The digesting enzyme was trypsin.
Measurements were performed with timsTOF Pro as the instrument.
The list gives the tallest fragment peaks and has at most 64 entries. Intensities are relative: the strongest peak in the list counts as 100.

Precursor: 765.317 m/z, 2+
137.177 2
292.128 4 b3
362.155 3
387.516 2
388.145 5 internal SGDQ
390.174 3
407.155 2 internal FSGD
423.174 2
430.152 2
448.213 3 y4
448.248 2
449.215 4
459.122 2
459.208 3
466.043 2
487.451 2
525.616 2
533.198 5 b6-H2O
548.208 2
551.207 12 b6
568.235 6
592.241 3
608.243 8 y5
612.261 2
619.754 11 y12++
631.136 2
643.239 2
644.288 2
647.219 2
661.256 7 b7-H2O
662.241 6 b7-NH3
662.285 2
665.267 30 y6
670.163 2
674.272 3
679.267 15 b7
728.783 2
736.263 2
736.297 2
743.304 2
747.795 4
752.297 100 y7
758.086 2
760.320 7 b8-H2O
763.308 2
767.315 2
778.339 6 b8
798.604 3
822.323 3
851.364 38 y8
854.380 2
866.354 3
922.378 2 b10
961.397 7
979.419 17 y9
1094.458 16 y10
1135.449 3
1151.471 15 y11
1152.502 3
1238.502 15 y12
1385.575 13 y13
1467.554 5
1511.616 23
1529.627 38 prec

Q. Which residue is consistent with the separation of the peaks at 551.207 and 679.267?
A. A residue mass of 128.059, that of glutamine (Q), matches the observed gap of 128.060.

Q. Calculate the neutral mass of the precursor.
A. 1528.619 Da. Working: subtract the proton mass 1.00728 from the m/z, then multiply by 2.

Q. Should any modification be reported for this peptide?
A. Yes. To report: carbamidomethylation on C11.

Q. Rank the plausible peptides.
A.
1. SGFSGDQVSGC(cam)SGER 99%

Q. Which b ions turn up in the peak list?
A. b3, b6, b7, b8 and b10.

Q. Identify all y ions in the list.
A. y4, y5, y6, y7, y8, y9, y10, y11, y12 and y13.